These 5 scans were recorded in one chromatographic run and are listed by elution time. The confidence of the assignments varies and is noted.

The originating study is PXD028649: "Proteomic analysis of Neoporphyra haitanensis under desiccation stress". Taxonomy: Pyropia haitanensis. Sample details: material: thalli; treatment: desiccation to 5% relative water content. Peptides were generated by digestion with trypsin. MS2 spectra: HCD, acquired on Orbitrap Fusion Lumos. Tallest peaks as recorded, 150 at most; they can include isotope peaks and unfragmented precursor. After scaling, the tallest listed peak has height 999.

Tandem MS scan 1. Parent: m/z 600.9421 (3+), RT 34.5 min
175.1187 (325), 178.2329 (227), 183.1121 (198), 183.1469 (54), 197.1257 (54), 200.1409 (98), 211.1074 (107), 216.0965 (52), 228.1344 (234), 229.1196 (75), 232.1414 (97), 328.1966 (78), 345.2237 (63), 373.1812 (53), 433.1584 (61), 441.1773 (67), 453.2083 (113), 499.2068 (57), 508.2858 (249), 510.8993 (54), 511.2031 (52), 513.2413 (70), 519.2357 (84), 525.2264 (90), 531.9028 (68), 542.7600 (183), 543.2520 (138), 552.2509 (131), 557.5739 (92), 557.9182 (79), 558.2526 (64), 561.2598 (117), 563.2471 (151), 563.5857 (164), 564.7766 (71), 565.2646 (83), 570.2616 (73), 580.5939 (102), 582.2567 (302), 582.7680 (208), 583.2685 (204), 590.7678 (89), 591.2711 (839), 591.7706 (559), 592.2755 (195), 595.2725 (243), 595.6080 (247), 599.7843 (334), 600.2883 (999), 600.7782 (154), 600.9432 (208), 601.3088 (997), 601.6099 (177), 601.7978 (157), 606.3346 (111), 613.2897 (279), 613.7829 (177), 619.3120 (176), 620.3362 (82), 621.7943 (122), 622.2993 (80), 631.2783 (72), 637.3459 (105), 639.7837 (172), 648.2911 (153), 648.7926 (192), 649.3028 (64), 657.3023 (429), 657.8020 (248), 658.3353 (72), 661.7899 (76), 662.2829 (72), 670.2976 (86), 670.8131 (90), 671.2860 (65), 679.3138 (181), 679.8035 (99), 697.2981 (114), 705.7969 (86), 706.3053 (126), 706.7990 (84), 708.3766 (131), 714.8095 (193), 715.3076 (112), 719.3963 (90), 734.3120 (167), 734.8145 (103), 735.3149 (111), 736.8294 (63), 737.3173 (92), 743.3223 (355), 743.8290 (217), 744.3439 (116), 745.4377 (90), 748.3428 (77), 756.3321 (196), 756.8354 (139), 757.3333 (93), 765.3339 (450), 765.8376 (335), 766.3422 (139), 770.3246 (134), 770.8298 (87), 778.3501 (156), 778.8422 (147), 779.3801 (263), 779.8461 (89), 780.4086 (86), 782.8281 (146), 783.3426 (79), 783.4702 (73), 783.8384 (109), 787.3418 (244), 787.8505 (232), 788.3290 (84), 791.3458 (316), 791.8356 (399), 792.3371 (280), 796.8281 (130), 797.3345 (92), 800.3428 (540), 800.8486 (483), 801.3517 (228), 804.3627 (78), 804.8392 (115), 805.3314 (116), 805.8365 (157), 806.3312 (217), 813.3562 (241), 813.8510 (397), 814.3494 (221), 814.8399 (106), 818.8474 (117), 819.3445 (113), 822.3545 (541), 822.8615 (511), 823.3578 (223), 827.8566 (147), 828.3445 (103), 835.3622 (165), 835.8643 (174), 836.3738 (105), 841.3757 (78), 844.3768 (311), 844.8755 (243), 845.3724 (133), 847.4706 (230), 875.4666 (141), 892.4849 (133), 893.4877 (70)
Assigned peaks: no ion series assigned
Best match: no peptide assigned
Measured neutral mass: 1799.804 Da

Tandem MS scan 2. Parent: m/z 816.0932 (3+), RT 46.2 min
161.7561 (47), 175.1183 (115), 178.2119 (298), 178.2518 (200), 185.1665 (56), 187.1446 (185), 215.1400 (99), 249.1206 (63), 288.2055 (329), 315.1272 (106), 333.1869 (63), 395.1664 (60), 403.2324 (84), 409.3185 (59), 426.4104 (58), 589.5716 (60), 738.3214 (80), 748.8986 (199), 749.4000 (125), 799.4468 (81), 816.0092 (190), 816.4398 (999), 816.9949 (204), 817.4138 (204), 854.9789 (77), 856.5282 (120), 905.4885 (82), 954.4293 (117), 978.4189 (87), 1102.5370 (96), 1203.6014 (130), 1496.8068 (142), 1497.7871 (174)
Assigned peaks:
y_1 +R 175.1183
y_2 +L 288.2055
y_3 +D 403.2324
y_7 856.5282
y_14 1496.8068
y_14^2 748.8986
y_16^2 +LV 854.9789
y_17^2 +T 905.4885
b_2 +LT 215.1400
b_7 738.3214
a_2 187.1446
y_14^2+i 749.4000
Best match: LTSDGYTLVSGGTSNHLQLVDLR
How sure: 0.90
PTMs: none | Error: +3.2 ppm | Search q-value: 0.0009 | Measured neutral mass: 2445.258 Da

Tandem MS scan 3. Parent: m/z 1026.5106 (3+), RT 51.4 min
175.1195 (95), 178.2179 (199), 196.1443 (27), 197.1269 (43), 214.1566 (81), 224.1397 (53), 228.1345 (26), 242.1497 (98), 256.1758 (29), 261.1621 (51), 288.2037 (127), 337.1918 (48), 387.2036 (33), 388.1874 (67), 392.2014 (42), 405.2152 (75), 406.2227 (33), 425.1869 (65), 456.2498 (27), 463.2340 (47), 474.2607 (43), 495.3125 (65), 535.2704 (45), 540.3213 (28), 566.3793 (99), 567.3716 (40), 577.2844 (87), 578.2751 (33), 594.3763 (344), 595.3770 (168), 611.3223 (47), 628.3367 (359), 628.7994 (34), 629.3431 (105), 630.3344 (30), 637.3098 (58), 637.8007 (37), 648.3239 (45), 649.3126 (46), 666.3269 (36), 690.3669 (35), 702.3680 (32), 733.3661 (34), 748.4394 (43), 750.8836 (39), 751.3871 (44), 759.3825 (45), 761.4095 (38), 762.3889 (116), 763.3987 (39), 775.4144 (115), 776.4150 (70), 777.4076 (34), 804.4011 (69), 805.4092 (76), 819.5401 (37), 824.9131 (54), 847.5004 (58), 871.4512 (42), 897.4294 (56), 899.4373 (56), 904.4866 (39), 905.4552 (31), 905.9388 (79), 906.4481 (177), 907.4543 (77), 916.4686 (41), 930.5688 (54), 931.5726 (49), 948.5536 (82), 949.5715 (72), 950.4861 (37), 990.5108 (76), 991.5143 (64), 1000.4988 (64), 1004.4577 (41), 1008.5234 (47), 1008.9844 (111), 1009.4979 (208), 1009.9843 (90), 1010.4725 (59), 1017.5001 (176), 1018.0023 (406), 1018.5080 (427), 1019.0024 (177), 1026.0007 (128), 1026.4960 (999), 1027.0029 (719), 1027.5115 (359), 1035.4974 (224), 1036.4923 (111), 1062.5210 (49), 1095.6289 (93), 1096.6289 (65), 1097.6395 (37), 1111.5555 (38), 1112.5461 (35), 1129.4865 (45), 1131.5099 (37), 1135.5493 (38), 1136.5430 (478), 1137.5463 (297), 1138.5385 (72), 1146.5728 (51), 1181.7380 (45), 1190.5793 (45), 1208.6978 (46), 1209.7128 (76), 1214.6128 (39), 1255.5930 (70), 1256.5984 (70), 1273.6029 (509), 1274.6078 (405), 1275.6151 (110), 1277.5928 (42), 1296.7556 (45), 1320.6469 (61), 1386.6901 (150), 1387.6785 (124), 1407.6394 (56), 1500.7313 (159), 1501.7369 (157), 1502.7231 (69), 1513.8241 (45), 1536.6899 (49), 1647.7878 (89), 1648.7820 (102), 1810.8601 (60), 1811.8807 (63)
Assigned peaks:
y_1 +R 175.1195
y_2 +L 288.2037
y_6 628.3367
y_7 +F 775.4144
y_8 +M 906.4481
y_9 +E 1035.4974
y_10 +T 1136.5430
y_11 +H 1273.6029
y_11^2 637.3098
y_12 +L 1386.6901
y_13 +N 1500.7313
y_14 +F 1647.7878
y_15 +Y 1810.8601
y_15^2 905.9388
y_6-17 611.3223
y_11-18 1255.5930
y_11-17^2 628.7994
y_15-17^2 897.4294
y_17-17^2 1018.0023
b_9-18 1008.5234
b_9-17 1009.4979
int(QL-28) 214.1566
int(QV) 228.1345
int(QL) 242.1497
int(QLY) 405.2152
int(QLY)+i 406.2227
y_6+i 629.3431
y_7+i 776.4150
y_8+i 907.4543
y_17-17^2+i 1018.5080
y_17-17^2+2i 1019.0024
y_9+i 1036.4923
y_10+i 1137.5463
y_11-18+i 1256.5984
y_11+i 1274.6078
y_11+2i 1275.6151
y_13+i 1501.7369
y_14+i 1648.7820
Best match: EQVEALEARQLYFNLHTEMFPGGELR
How sure: 0.98
PTMs: none | Error: +0.8 ppm | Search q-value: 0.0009 | Measured neutral mass: 3076.510 Da

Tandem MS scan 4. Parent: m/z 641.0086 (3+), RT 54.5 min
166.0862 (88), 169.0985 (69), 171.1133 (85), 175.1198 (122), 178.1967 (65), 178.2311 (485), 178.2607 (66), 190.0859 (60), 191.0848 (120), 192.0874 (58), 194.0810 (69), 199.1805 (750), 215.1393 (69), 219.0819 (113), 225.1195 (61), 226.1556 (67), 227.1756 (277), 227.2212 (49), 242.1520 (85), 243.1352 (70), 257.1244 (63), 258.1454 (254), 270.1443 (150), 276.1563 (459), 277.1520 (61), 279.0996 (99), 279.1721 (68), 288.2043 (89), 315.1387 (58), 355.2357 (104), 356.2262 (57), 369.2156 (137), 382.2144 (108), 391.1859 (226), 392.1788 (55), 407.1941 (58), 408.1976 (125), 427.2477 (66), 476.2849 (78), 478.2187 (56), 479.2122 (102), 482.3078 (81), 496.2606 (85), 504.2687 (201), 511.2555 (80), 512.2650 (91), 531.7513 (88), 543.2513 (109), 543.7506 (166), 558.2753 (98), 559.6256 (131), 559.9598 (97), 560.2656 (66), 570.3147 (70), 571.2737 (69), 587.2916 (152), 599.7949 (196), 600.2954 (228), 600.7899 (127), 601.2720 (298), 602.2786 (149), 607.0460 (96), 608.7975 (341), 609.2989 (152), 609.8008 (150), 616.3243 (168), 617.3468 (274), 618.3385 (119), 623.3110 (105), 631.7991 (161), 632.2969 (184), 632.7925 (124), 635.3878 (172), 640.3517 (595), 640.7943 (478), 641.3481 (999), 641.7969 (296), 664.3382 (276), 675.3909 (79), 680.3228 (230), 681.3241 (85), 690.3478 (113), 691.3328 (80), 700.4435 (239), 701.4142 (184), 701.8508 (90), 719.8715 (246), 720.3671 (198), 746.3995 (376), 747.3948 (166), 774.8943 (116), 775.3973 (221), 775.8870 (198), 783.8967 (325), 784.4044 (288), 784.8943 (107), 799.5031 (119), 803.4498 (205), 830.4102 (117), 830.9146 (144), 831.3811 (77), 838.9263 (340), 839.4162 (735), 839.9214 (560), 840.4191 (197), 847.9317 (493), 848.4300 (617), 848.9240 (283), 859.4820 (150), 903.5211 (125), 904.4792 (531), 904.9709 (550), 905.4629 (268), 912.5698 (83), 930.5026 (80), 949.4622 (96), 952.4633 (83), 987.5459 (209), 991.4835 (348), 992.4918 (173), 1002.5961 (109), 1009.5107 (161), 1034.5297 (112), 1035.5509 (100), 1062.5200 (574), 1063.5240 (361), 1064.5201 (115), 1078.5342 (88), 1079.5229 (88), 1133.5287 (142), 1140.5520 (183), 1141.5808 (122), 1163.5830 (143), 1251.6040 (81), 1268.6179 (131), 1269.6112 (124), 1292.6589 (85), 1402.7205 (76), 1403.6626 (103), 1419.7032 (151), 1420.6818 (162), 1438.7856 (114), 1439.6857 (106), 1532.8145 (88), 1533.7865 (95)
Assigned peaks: no ion series assigned
Best match: unknown
Measured neutral mass: 1920.004 Da

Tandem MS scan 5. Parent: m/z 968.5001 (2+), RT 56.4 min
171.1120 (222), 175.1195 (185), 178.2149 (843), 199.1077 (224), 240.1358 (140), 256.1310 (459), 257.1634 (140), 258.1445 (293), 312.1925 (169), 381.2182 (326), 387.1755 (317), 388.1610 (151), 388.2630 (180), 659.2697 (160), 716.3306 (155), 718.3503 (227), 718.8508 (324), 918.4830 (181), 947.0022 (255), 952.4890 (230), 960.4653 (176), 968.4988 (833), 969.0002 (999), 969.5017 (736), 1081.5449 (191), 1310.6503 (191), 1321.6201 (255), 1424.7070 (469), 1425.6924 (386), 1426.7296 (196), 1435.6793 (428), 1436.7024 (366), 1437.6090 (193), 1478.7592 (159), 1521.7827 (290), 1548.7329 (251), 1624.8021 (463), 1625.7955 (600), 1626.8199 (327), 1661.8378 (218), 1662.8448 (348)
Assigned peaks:
y_3 +LQK 388.2630
y_8 952.4890
y_9 +E 1081.5449
y_12 +DEV 1424.7070
y_14 +SI 1624.8021
b_2 +TP 199.1077
b_3 +I 312.1925
b_12 1321.6201
b_13 +N 1435.6793
b_14 +I 1548.7329
b_15 +L 1661.8378
y_2-18 257.1634
y_2-17 258.1445
b_4-18 381.2182
a_2 171.1120
p^2 968.4988
p^2+i 969.0002
p^2+2i 969.5017
y_14+i 1625.7955
b_15+i 1662.8448
Best match: TPISIDEVESVENILQK + a sodium ion in place of a proton (+21.982 Da) (site open)
How sure: 0.90
Measured neutral mass: 1934.986 Da